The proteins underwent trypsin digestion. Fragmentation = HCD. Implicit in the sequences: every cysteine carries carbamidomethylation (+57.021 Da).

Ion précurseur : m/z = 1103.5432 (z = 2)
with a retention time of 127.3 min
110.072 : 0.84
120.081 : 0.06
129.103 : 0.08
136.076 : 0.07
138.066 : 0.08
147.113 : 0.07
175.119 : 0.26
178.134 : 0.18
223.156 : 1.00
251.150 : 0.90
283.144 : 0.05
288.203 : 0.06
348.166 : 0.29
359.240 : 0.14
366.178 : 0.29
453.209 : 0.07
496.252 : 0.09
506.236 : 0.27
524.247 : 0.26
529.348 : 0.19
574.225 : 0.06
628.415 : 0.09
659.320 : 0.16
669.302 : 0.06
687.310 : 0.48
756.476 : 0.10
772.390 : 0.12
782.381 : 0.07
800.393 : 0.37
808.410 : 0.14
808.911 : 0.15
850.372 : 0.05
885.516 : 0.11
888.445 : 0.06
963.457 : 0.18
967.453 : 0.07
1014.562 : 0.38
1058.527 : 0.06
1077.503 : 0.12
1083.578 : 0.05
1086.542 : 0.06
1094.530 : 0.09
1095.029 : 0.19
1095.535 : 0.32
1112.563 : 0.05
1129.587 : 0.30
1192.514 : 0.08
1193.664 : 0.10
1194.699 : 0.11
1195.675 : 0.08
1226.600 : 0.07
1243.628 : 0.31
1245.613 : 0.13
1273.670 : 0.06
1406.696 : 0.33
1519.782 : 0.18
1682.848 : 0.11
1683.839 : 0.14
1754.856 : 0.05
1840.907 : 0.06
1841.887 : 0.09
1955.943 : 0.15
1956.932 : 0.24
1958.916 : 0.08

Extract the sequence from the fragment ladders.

The precursor at m/z 1103.5432, charge 2+, has a neutral mass of 2205.072 Da.

Starting from water plus a proton (19.018), the y series reads from the C-terminus:
y1 175.119: +156.101 = R
y2 288.203: +113.084 = L/I
y3 359.240: +71.037 = A
y5 529.348: +170.108 = a gap consistent with A + V, or G + L/I
y6 628.415: +99.067 = V
y7 756.476: +128.061 = Q
y8 885.516: +129.040 = E
y9 1014.562: +129.046 = E
y10 1129.587: +115.025 = tentatively D
y11 1243.628: +114.041 = N
y12 1406.696: +163.068 = Y
y13 1519.782: +113.086 = L/I
y14 1682.848: +163.066 = Y
y16 1840.907: +158.059 = a gap consistent with A + S, or G + T
y17 1955.943: +115.036 = D
Last y ion to MH+: 250.14 = a gap consistent with H + L/I

b series | from N-terminus | start H+ (1.007):
b2 251.150: +250.143 = a gap consistent with H + L/I
b3 366.178: +115.028 = D
b4 453.209: +87.031 = S
b5 524.247: +71.038 = A
b6 687.310: +163.063 = Y
b7 800.393: +113.083 = L/I
b8 963.457: +163.064 = Y
b9 1077.503: +114.046 = N

Putting the steps together: <gap 250.143>DSAYLYN<gap 115.025>EEQV<gap 170.108>ALR. This is not a full sequence. Any L could be I.

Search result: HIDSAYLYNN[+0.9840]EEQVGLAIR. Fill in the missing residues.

The gap of 250.143 is HI, calculated 250.143.
The gap of 115.025 is N[+0.9840], calculated 115.027.
The gap of 170.108 is GL, calculated 170.106.
Whole peptide: calculated 2205.070 Da, measured 2205.072.

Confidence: 0.99
Matched peaks:
223.156	a2
251.150	b2
110.072	imm H
687.310	b6
1014.562	y9
800.393	b7
1406.696	y12
1095.535	precursor-NH3^2+ 13C
1243.628	y11
1129.587	y10
348.166	b3-H2O
366.178	b3
506.236	b5-H2O
524.247	b5
175.119	y1
1956.932	y17 13C
529.348	y5
1095.029	precursor-NH3^2+
1519.782	y13
963.457	b8
659.320	a6
1955.943	y17
1683.839	y14 13C
359.240	y3
1077.503	b9
1682.848	y14
885.516	y8
756.476	y7
496.252	a5
1094.530	precursor-H2O^2+
628.415	y6
453.209	b4
782.381	b7-H2O
136.076	imm Y
1226.600	y11-NH3
1840.907	y16
288.203	y2
669.302	b6-H2O
1112.563	y10-NH3